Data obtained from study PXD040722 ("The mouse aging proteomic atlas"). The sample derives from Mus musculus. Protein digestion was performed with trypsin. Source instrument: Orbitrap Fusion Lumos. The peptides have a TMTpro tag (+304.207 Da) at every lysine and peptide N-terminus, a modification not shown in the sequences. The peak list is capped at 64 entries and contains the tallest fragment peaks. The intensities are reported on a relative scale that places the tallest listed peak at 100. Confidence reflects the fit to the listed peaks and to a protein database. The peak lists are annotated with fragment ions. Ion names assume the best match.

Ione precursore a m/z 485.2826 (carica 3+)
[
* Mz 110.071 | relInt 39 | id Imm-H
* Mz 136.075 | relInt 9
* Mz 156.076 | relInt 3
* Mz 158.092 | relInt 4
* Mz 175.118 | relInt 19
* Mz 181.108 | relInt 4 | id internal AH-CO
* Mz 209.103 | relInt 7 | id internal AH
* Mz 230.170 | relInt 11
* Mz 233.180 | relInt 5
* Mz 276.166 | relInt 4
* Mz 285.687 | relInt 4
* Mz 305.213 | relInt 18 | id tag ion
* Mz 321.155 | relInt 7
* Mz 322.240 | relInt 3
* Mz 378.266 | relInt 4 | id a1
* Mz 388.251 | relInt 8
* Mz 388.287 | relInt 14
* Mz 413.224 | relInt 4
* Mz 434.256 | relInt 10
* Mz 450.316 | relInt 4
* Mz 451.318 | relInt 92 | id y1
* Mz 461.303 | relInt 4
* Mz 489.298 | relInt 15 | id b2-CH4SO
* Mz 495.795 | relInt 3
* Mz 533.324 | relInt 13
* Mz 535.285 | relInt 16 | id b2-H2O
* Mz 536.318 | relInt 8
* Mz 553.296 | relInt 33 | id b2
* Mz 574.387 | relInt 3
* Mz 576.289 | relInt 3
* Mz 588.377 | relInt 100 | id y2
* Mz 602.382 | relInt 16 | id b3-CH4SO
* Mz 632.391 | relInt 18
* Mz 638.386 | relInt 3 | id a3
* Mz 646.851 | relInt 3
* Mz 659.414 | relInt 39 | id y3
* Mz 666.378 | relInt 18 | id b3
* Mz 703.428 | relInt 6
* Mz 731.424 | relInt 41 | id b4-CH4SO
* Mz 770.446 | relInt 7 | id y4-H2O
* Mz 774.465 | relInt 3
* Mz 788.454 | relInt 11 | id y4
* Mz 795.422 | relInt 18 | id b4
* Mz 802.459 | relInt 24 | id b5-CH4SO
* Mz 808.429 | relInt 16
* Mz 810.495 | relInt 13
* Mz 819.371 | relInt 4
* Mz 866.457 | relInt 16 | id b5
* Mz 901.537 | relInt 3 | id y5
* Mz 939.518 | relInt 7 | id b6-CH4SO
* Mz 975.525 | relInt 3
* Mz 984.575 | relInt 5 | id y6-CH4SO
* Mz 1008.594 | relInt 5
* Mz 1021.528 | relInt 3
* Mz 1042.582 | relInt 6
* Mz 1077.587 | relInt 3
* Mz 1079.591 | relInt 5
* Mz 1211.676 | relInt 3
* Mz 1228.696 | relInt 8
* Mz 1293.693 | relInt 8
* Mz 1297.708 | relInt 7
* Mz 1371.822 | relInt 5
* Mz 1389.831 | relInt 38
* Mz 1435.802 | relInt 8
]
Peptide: TM[Oxidation]LEAHK
Probability correct: 99%
Modifications: oxidation on M2
Elemental formula: C51[13C]14H110N12[15N]4O18S
Monoisotopic mass: 1452.8256 Da
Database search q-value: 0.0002
Organism: Mus musculus
Observed mass: 1452.826 Da
Stretches of unproven order: T1-M2